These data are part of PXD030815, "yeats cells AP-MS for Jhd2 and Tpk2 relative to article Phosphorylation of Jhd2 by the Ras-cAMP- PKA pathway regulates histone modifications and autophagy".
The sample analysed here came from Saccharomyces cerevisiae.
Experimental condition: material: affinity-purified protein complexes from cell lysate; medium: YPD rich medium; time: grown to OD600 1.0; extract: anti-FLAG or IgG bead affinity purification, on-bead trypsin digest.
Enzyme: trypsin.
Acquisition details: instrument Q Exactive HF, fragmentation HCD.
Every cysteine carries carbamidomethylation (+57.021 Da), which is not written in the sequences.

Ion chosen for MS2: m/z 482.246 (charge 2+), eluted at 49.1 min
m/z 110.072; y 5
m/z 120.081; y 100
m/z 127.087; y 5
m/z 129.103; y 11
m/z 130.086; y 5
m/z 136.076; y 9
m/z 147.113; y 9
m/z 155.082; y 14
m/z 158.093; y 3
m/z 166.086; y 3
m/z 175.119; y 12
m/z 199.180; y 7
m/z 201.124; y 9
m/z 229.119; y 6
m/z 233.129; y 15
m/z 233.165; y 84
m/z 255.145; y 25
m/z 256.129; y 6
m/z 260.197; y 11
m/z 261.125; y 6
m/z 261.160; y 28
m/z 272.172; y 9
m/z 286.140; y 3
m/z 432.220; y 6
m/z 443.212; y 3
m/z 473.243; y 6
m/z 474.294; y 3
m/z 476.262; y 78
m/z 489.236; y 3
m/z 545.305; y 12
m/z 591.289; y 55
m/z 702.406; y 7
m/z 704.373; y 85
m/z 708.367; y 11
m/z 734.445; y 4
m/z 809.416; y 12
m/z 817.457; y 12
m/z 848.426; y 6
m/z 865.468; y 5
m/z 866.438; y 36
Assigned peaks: 127.09 a2, 136.08 Imm-Y, 155.08 b2, 158.09 y1-NH3, 175.12 y1, 256.13 b3, 432.22 y3, 473.24 parent-H2O++, 545.31 y4, 708.37 y5, 809.42 y6, 848.43 y7-H2O, 866.44 y7
Ranking:
  PGTYIQER: confident
Modified residues: none | Backbone bonds with an ion: 6 of 7 | Cleavage: one end was not made by the enzyme | Residues the ladder does not order: Q6-E7